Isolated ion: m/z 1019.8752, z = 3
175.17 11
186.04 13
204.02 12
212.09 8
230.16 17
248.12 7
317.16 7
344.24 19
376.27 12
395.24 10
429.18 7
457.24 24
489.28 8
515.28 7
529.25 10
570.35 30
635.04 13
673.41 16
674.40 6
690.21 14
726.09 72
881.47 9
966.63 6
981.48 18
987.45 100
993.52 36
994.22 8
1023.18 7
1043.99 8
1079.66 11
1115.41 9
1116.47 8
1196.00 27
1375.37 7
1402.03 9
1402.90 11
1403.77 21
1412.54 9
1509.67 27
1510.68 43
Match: (tmt)-NLLPAYRPNLS(ph)PPAEAGLALPPTGYR
Match confidence: near certain, 99%
Close rivals: none
Modified residues: a TMT 6/10/11-plex tag on the N-terminus and phosphorylation on S11; Chemical formula: C134[13C]4H219N35[15N]O40P; Theoretical neutral mass: 3056.6051 Da; Error: -0.4 ppm; From protein: Zinc finger protein 687 (ZNF687, Q8N1G0); Organism: Homo sapiens; Observed mass: 3056.604 Da; Order not shown by the fragments: A5-R7, P8-N9, L10-S11, P13-E15, A16-L20, P21-T23, G24-Y25
Interpreted peaks: 175.17 (y1+), 344.24 (b1+), 395.24 (y3+), 429.18 (a2+), 457.24 (b2+), 529.25 (b7++), 570.35 (b3+), 635.04 (b9++), 673.41 (y6-NH3+), 674.40 (y6-NH3+ M+1), 690.21 (y6+), 726.09 (b11-H3PO4++), 1043.99 (b18-H3PO4++), 1115.41 (y11+), 1196.00 (y22++), 1412.54 (y14+), 1509.67 (y15+)

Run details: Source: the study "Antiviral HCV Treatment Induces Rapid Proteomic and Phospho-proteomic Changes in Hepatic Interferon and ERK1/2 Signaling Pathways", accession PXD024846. The analysed material came from Homo sapiens. The sample: material: liver biopsy; clinical group: chronic hepatitis C virus infection; treatment: before and after direct-acting antiviral therapy mixed in TMT plex. Acquisition was done on Orbitrap Fusion. MS2 resolution: low (0.5 m/z tolerance).